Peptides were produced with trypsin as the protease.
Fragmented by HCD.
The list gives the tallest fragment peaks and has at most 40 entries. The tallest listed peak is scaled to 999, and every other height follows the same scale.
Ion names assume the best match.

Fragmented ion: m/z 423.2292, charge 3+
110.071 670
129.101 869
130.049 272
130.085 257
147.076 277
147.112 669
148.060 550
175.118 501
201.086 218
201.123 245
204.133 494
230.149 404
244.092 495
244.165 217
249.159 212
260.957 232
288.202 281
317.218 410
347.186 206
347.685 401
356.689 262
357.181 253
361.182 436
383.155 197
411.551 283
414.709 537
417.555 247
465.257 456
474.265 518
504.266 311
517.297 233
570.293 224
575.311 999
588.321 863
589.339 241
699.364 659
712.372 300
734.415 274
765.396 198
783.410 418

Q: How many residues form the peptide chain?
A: Residues: 11.

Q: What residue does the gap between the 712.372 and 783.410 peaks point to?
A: Difference 71.038, in line with alanine (A) (residue mass 71.037).

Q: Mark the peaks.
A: 175.12 [y1 +R]; 361.18 [y3 +GE]; 474.27 [y4 +I]; 575.31 [y5 +T]; 712.37 [y6 +H]; 356.69 [y6++]; 783.41 [y7 +A]; 570.29 [y10++ +NEI]; 347.19 [b6++]; 347.69 [y6-H2O++]; 765.40 [y7-H2O]; 504.27 [y9-H2O++]; 417.56 [precursor-NH3+++]; 110.07 [imm H]

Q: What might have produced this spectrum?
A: KNEIAHTIGER (confident, 99%)

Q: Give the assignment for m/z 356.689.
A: The peak at m/z 356.689 belongs to y6++, i.e. the last 6 residues (HTIGER), charge 2+.

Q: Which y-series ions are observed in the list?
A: y1, y3, y4, y5, y6, y7 and y10.